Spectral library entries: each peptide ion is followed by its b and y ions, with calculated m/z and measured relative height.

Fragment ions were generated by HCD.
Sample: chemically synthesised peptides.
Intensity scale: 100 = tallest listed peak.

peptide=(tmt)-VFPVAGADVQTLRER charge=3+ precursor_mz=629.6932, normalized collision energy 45
175.119 42 y1
304.162 8 y2
329.239 68 b1
337.701 1 y5++
401.730 3 y6++
451.264 23 y7++
460.263 2 y3
476.307 100 b2
573.360 7 b3
608.326 2 y11++
672.428 17 b4
674.394 4 y5
706.386 4 y13++
743.465 5 b5
800.487 5 b6
802.453 2 y6
871.524 1 b7
901.521 3 y7
986.551 4 b8

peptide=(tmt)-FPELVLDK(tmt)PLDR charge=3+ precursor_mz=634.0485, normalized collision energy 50
175.119 100 y1
290.146 7 y2
377.239 65 b1
403.230 4 y3
429.274 15 y5++
474.291 6 b2
500.283 29 y4
543.329 2 y7++
603.334 54 b3
716.418 19 b4
815.486 7 b5
857.541 19 y5
928.570 2 b6
972.568 3 y6
1043.597 2 b7
1085.652 3 y7
1184.720 3 y8
1297.804 1 y9

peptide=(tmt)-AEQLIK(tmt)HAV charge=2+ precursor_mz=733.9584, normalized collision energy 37
301.207 29 b1
326.182 21 y3
430.250 39 b2
558.308 43 b3
571.371 72 b6++
639.900 100 b7++
671.393 47 b4
675.419 63 b8++
683.440 43 y4
784.477 44 b5
796.524 17 y5
909.608 14 y6
1037.667 7 y7
1141.734 9 b6
1166.709 16 y8

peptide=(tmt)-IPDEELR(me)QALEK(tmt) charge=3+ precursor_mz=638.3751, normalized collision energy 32
343.254 59 b1
376.276 12 y1
409.253 2 y5++
505.318 8 y2
548.814 8 b7++
550.853 71 y7++
555.334 24 b3
612.843 3 b8++
615.374 12 y8++
618.402 8 y3
648.361 2 b9++
679.896 46 y9++
684.377 7 b4
689.440 9 y4
704.904 1 b10++
737.409 3 y10++
769.425 4 b11++
785.936 100 y11++
813.419 24 b5
817.498 9 y5
926.503 3 b6

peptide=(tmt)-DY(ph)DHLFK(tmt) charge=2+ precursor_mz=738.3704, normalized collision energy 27
345.197 14 b1
376.276 41 y1
387.247 2 y4++
523.344 40 y2
566.276 4 y6++
588.227 5 b2
636.428 18 y3
703.254 100 b3
773.487 76 y4
840.313 16 b4
888.514 3 y5
953.397 15 b5
1100.465 16 b6
1131.544 4 y6

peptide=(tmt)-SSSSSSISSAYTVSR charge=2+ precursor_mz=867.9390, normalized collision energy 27
175.119 82 y1
262.151 23 y2
317.202 82 b1
404.234 49 b2
462.267 19 y4
491.266 48 b3
578.298 53 b4
625.330 30 y5
665.330 30 b5
666.326 21 y13++
752.362 57 b6
783.400 19 y7
865.446 89 b7
870.432 100 y8
952.478 23 b8
983.516 33 y9
1039.510 19 b9
1070.548 29 y10
1110.548 49 b10
1157.580 31 y11
1244.612 34 y12
1273.611 38 b11
1331.644 26 y13
1374.659 17 b12
1418.676 38 y14
1560.759 27 b14

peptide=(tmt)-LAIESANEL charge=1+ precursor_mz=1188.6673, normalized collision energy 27
343.254 30 b1
375.187 1 y3
414.291 49 b2
527.375 70 b3
533.257 2 y5
656.418 100 b4
662.299 2 y6
743.450 52 b5
775.383 2 y7
814.487 57 b6
846.420 3 y8
928.530 43 b7
1057.573 80 b8

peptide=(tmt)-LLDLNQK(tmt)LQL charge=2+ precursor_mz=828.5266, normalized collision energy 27
343.254 35 b1
456.338 24 b2
571.365 81 b3
642.408 32 b7++
684.449 12 b4
698.950 63 b8++
730.502 10 y4
762.979 100 b9++
798.492 9 b5
858.561 8 y5
926.551 6 b6
972.604 12 y6
1085.688 52 y7
1200.715 13 y8
1313.799 17 y9

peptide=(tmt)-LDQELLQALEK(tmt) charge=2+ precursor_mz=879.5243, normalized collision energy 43
343.254 30 b1
376.276 60 y1
458.281 100 b2
505.318 28 y2
586.340 31 b3
618.402 20 y3
689.440 23 y4
715.382 82 b4
817.498 12 y5
828.466 52 b5
930.582 9 y6
941.551 27 b6
1043.666 4 y7
1069.609 20 b7
1140.646 8 b8
1172.709 2 y8
1253.730 3 b9
1300.767 2 y9
1382.773 2 b10
1415.794 1 y10

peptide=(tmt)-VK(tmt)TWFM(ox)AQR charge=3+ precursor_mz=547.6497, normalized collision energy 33
175.119 99 y1
303.178 7 y2
329.239 22 b1
343.752 32 b2++
374.215 10 y3
394.276 38 b3++
487.315 81 b4++
560.850 100 b5++
634.367 58 b6++
656.855 22 y8++
668.318 14 y5
669.886 38 b7++
733.915 29 b8++
854.398 4 y6

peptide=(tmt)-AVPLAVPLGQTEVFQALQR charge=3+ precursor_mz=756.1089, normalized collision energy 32
175.119 9 y1
301.207 6 b1
303.178 7 y2
400.276 27 b2
416.262 7 y3
487.299 9 y4
610.413 16 b4
615.357 7 y5
681.450 66 b5
743.904 29 y13++
762.426 25 y6
780.518 100 b6
861.494 19 y7
1091.584 21 y9
1175.735 2 b10
1219.643 8 y10
1276.664 21 y11
1389.749 4 y12
1486.801 18 y13

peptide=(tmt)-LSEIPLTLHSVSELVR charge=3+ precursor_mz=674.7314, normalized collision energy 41
175.119 20 y1
274.187 2 y2
343.254 43 b1
387.271 10 y3
430.286 32 b2
463.756 9 y8++
516.314 2 y4
520.298 1 y9++
559.329 86 b3
603.346 12 y5
617.374 2 b9++
660.890 2 b10++
672.413 100 b4
675.891 1 y12++
702.414 18 y6
769.466 7 b5
789.446 55 y7
882.550 15 b6
926.505 31 y8
983.597 10 b7
1039.589 8 y9
1140.637 8 y10
1253.721 3 y11
1350.774 6 y12